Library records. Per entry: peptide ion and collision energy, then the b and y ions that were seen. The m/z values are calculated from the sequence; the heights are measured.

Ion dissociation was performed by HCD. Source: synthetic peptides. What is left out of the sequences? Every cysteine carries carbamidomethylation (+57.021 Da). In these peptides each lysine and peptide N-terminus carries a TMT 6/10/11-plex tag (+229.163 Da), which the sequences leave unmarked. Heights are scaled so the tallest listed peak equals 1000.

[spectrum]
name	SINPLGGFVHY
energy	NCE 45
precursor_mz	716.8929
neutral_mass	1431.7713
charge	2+
mz	Rel. Int.	label
182.081	10	y1
317.202	430	b1
319.140	370	y2
418.208	10	y3
430.286	280	b2
544.329	1000	b3
641.382	80	b4
754.466	80	b5
811.488	100	b6
868.509	200	b7
1015.577	40	b8

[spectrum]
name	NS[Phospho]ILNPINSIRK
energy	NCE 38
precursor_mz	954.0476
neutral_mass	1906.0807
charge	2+
mz	Rel. Int.	label
344.213	940	b1
376.276	700	y1
511.211	150	b2
528.840	240	y7++
532.377	140	y2
585.861	160	y8++
642.404	90	y9++
645.461	100	y3
698.945	170	y10++
732.493	200	y4
737.380	160	b4
846.536	250	y5
851.423	270	b5
959.620	60	y6
1056.673	1000	y7
1170.716	420	y8
1283.800	340	y9
1396.884	210	y10

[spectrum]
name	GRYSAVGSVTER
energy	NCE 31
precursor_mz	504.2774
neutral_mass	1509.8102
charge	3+
mz	Rel. Int.	label
175.119	40	y1
222.150	8	b2++
252.642	1	y4++
303.682	2	b3++
304.162	1	y2
347.198	4	b4++
374.203	2	y7++
382.716	5	b5++
405.209	6	y3
432.250	6	b6++
443.293	1	b2
460.761	4	b7++
504.277	1000	y4
553.811	15	b9++
591.310	7	y5
604.335	19	b10++
648.331	38	y6
668.857	32	b11++
747.400	30	y7
764.425	1	b5
818.437	5	y8
863.494	1	b6
905.469	4	y9
920.515	1	b7
1007.547	3	b8
1068.532	4	y10
1106.616	1	b9

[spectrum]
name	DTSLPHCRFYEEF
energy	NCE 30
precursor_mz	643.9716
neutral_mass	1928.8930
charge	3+
mz	Rel. Int.	label
166.086	771	y1
295.129	49	y2
345.197	180	b1
440.740	131	b6++
446.245	82	b2
520.755	33	b7++
533.277	705	b3
594.251	98	y8++
598.806	164	b8++
642.777	279	y9++
646.361	1000	b4
672.340	148	b9++
743.414	33	b5
753.872	180	b10++
818.393	541	b11++
880.473	16	b6
882.914	410	b12++
890.404	49	y6
1050.435	197	y7
1187.494	98	y8
1284.547	82	y9

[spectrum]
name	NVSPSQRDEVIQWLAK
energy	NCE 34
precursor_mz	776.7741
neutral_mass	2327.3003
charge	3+
mz	Rel. Int.	label
344.213	500	b1
376.276	750	y1
443.282	375	b2
447.313	1000	y2
499.783	125	b7++
530.314	500	b3
557.296	500	b8++
560.397	625	y3
621.817	500	b9++
671.352	250	b10++
727.894	375	b11++
746.476	625	y4
791.923	875	b12++
874.535	250	y5
884.963	250	b13++
900.004	250	y13++
941.505	250	b14++
943.520	375	y14++
977.023	125	b15++
993.055	125	y15++

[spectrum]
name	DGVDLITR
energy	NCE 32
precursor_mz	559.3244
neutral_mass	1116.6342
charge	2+
mz	Rel. Int.	label
175.119	770	y1
276.167	120	y2
345.197	260	b1
389.251	60	y3
402.219	110	b2
501.287	160	b3
502.335	1000	y4

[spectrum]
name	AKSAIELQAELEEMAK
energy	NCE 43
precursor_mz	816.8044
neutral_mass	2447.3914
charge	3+
mz	Rel. Int.	label
301.207	50	b1
329.736	30	b2++
373.252	90	b3++
376.276	310	y1
408.771	360	b4++
447.313	290	y2
465.313	300	b5++
529.834	1000	b6++
578.353	210	y3
586.376	330	b7++
650.405	400	b8++
658.465	40	b2
685.924	130	b9++
707.396	150	y4
745.497	50	b3
750.445	90	b10++
816.534	90	b4
836.439	110	y5
871.509	10	b12++
929.618	60	b5
949.523	60	y6
1058.661	120	b6
1078.565	30	y7
1149.602	30	y8
1171.745	40	b7
1299.804	20	b8

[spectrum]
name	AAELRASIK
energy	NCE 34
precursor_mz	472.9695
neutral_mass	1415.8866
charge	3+
mz	Rel. Int.	label
301.207	30	b1
372.244	70	b2
376.276	180	y1
385.740	120	b5++
402.269	10	y5++
421.258	10	b6++
458.811	1000	y6++
464.774	30	b7++
489.360	80	y2
501.287	490	b3
521.316	20	b8++
558.851	40	y8++
576.392	90	y3
614.371	40	b4
647.429	120	y4

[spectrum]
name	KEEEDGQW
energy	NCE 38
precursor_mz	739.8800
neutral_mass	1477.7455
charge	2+
mz	Rel. Int.	label
205.097	100	y1
333.156	10	y2
487.782	150	b4++
545.295	1000	b5++
573.806	240	b6++
587.428	50	b1
637.835	290	b7++
716.471	30	b2
845.513	30	b3
974.556	20	b4
1089.583	70	b5
1146.604	50	b6
1274.663	10	b7

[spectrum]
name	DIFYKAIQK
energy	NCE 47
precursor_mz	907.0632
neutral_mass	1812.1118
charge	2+
mz	Rel. Int.	label
345.197	1000	b1
376.276	150	y1
458.281	370	b2
504.334	120	y2
563.339	20	b5++
605.350	320	b3
617.418	70	y3
688.456	60	y4
768.413	120	b4
1045.713	10	y5
1125.671	50	b5
1196.708	20	b6